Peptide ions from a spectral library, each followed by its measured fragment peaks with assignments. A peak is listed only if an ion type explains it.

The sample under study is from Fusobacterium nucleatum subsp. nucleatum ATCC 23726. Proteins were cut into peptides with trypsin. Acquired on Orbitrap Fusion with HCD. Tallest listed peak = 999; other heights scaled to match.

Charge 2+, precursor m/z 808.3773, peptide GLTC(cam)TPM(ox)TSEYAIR
143.119: 155 "a2"
171.114: 213 "b2"
175.120: 151 "y1"
215.141: 43 "int(LT)"
234.092: 55 "int(TC(cam)-CO)"
245.096: 51 "int(PM(ox))"
254.151: 68 "b3-H2O"
262.087: 137 "int(TC(cam))"
271.178: 83 "y2-NH3"
272.163: 130 "b3"
288.203: 37 "y2"
359.242: 58 "y3"
432.188: 33 "b4"
505.270: 84 "y4-NH3"
510.262: 53 "y9-CH4SO 2+"
515.232: 38 "b5-H2O"
522.307: 111 "y4"
533.250: 61 "y9-H2O 2+"
542.265: 249 "y9 2+"
584.278: 38 "y10-NH3 2+"
651.343: 60 "y5"
738.380: 139 "y6"
839.429: 220 "y7"
922.462: 84 "y8-CH4SO"
986.474: 69 "y8"
1019.518: 999 "y9-CH4SO"
1083.515: 591 "y9"
1120.570: 177 "y10-CH4SO"
1184.555: 87 "y10"
1280.603: 77 "y11-CH4SO"
1344.597: 37 "y11"
1381.647: 36 "y12-CH4SO"
Conf.: confident

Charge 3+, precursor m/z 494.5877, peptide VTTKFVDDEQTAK
129.102: 999 "y1-H2O"
130.086: 133 "y1-NH3"
147.113: 185 "y1"
173.129: 246 "a2"
200.140: 55 "y2-H2O"
201.124: 119 "b2"
203.101: 50 "int(TT)"
218.150: 112 "y2"
230.151: 140 "int(TK)"
319.198: 160 "y3"
447.254: 86 "y4"
558.285: 65 "y5-H2O"
576.304: 155 "y5"
590.800: 158 "y10 2+"
691.331: 205 "y6"
806.357: 315 "y7"
905.425: 356 "y8"
1052.489: 544 "y9"
1180.608: 81 "y10"
Conf.: confident

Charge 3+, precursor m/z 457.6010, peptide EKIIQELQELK
129.104: 755 "y1-H2O"
130.088: 335 "y1-NH3"
147.115: 656 "y1"
230.119: 124 "int(QE-CO)"
240.138: 614 "b2-H2O"
242.153: 256 "int(IQ)"
258.113: 430 "int(QE)"
260.201: 647 "y2"
353.219: 999 "b3-H2O"
389.245: 259 "y3"
466.311: 467 "b4-H2O"
484.313: 156 "b4"
499.292: 366 "y4-H2O"
500.280: 816 "y4-NH3"
517.307: 519 "y4"
594.364: 78 "b5-H2O"
630.394: 449 "y5"
723.416: 158 "b6-H2O"
724.410: 148 "b6-NH3"
741.424: 245 "b6"
759.436: 274 "y6"
Conf.: confident

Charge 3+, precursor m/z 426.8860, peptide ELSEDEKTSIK
129.102: 999 "y1-H2O"
130.086: 667 "y1-NH3"
147.113: 832 "y1"
215.140: 375 "a2"
225.125: 202 "b2-H2O"
260.199: 139 "y2"
312.155: 71 "b3-H2O"
332.114: 156 "int(SED)"
344.208: 256 "y6-H2O 2+"
347.231: 206 "y3"
410.727: 200 "y7 2+"
430.269: 69 "y4-H2O"
448.282: 347 "y4"
461.158: 59 "int(SEDE)"
466.242: 309 "y8-H2O 2+"
475.245: 102 "y8 2+"
518.765: 284 "y9 2+"
576.379: 178 "y5"
687.409: 78 "y6-H2O"
705.419: 200 "y6"
802.442: 63 "y7-H2O"
820.452: 497 "y7"
Conf.: confident